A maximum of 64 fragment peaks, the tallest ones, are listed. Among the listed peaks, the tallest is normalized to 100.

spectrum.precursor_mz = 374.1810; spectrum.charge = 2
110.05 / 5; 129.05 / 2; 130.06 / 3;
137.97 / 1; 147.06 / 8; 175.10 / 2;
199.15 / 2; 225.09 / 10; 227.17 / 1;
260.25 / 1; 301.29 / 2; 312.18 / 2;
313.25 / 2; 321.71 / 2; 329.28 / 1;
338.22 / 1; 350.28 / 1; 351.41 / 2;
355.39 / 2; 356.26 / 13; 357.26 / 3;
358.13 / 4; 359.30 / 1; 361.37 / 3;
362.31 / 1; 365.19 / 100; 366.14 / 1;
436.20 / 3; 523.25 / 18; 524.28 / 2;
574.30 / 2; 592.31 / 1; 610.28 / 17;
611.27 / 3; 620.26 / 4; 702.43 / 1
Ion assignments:
175.10  y1
436.20  y4
523.25  y5
610.28  y6
225.09  b2
312.18  b3
365.19  prec-H2O++
524.28  y5 iso1
611.27  y6 iso1
Interpretation: HSSGFGR
Assignment confidence: 0.98
Lower-ranked matches: none
Precursor mass error: +2.0 ppm
Cleavages seen: 4 of 6
Taxon: Mycobacterium tuberculosis
Order taken from the database: G4-G6

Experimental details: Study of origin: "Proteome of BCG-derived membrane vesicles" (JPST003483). Source organism: Mycobacterium tuberculosis variant bovis BCG. Peptides were produced with trypsin as the protease. The mass spectrometer used for acquisition was LTQ Orbitrap Velos Pro. Fragment masses are of low resolution, good to about 0.5 m/z.